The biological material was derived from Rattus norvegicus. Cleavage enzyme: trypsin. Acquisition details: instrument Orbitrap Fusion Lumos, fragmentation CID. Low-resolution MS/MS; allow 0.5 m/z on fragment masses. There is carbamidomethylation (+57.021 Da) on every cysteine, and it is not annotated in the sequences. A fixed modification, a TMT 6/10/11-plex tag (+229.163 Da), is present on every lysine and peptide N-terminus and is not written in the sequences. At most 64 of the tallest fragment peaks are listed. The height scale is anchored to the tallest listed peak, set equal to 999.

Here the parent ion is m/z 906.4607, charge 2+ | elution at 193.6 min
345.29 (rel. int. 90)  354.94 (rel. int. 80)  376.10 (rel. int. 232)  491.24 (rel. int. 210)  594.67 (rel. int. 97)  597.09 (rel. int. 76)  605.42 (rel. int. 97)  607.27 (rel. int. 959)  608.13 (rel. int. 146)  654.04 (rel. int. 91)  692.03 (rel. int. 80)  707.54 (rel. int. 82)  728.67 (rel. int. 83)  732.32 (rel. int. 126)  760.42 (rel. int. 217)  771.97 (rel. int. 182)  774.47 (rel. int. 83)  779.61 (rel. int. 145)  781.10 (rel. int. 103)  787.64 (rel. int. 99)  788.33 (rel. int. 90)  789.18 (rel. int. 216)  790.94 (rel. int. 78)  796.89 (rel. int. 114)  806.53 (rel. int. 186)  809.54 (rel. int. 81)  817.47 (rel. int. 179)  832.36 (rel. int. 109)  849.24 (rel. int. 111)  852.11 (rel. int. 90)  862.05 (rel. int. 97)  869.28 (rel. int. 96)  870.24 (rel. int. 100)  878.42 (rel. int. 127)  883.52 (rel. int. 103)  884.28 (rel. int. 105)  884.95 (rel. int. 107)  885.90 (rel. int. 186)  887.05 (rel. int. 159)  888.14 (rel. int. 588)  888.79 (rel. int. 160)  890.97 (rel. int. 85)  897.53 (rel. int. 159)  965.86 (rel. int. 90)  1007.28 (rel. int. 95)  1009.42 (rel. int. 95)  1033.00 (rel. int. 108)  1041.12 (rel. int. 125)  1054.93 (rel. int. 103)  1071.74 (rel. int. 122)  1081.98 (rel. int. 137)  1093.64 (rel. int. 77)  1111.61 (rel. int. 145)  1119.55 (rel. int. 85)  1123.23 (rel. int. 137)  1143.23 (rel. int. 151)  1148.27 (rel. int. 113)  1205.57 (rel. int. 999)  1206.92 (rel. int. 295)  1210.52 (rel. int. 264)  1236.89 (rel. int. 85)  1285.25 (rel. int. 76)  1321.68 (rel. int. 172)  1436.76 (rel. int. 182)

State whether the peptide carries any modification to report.
No modifications to list.

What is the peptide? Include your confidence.
1) DFDPQNFLDDK (0.99)

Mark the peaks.
  376.10 y1
  491.24 y2
  1205.57 y8
  345.29 b1
  607.27 b3
  832.36 b5
  1093.64 b7
  1321.68 b9
  1436.76 b10
  897.53 parent-H2O^2
  608.13 b3 M+1

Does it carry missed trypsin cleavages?
No.

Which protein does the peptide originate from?
Cytochrome P450 2A1 (Cyp2a1, P11711), residues 408 to 418 (shared; other genes: 1).

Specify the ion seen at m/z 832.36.
The ion b5 gives the peak at m/z 832.36; it corresponds to the first 5 residues (DFDPQ), charge 1+.